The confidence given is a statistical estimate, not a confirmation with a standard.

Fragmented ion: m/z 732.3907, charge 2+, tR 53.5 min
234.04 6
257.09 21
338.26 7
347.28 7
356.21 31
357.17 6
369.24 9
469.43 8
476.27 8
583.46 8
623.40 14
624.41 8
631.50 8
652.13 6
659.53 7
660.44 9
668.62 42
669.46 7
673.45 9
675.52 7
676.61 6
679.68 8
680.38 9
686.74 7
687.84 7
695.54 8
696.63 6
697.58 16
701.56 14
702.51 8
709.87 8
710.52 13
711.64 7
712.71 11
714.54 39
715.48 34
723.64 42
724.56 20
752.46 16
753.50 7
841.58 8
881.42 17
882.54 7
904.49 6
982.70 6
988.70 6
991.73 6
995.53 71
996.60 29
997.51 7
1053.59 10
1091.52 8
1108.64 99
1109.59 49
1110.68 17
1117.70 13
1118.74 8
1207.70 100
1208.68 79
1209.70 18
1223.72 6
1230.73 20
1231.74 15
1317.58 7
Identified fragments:
ion	m/z
y3 +ISK	347.28
y4 +E	476.27
y5 +F	623.40
y6 +E	752.46
y7 +E	881.42
y8 +N	995.53
y9 +I	1108.64
y10 +V	1207.70
y11²⁺ +K	668.62
b2 +[+57.0215]-AK	257.09
b3 +V	356.21
b4 +I	469.43
b5 +N	583.46
b7 +EE	841.58
b8 +F	988.70
b9 +E	1117.70
b10 +I	1230.73
y9-NH3	1091.52
b3-H2O	338.26
b6-NH3	695.54
precursor-H2O²⁺	723.64
b3 M+1	357.17
y5 M+1	624.41
y6 M+1	753.50
y7 M+1	882.54
y8 M+1	996.60
y9 M+1	1109.59
b9 M+1	1118.74
y10 M+1	1208.68
b10 M+1	1231.74
Possible identities: {"[+57.0215]-AKVINEEFEISK": "45%", "AK[+57.0215]VINEEFEISK": "25%", "another sequence or form": "30%"}
Same sequence; the site is what is uncertain.

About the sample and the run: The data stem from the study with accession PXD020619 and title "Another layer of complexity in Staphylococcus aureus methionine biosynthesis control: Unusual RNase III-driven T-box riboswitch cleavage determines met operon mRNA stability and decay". Sample organism: Staphylococcus aureus subsp. aureus str. Newman. The sample: strain: Newman; material: cells; medium: chemically defined medium without methionine; treatment: methionine addition after methionine deprivation; dose: 10 mM methionine; time: 240 min after methionine addition; method: Orbitrap Elite, label-free. The sample was digested using trypsin. MS/MS fragmentation: CID. Fragment m/z values are accurate only to about 0.5.